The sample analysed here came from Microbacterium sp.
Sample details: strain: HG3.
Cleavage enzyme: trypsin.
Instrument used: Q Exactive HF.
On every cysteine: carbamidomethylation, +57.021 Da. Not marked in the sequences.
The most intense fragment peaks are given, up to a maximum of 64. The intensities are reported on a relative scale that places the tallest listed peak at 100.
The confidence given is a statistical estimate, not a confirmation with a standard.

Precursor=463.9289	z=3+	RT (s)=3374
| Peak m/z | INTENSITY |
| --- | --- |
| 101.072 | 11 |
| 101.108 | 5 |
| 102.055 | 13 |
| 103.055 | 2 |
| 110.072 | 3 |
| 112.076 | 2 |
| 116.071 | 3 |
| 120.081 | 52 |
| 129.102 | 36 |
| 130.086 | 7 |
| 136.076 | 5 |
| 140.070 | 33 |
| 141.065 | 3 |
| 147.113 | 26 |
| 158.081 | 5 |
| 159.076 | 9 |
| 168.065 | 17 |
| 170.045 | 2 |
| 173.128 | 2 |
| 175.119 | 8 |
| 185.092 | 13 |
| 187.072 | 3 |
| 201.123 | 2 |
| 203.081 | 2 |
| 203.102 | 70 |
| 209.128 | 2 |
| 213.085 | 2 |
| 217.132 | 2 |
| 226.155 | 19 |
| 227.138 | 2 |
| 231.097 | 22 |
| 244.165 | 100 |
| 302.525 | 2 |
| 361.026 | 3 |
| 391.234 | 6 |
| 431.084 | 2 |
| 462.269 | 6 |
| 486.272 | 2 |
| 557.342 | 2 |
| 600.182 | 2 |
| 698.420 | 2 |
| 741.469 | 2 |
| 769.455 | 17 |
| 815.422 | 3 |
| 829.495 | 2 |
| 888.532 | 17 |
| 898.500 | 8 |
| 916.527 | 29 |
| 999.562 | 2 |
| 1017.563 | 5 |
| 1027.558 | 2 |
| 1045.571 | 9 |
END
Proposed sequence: TESIREVIAFPK
Estimated probability: 0.99
Mods: none | Formula: C63H104N16O19 | Protein match: Aspartate--tRNA ligase (aspS, A0ACD4B8C9) | Location: 548-559 | Neutral mass: 1388.765 Da
Peak identities:
imm K 101.108
imm E 102.055
imm F 120.081
y1-H2O+ 129.102
y1-NH3+ 130.086
y1+ 147.113
SI-CO internal 173.128
SI internal 201.123
a2+ 203.102
b2-H2O+ 213.085
y2-H2O+ 226.155
y2-NH3+ 227.138
b2+ 231.097
y2+ 244.165
y3+ 391.234
y4+ 462.269
b7+ 815.422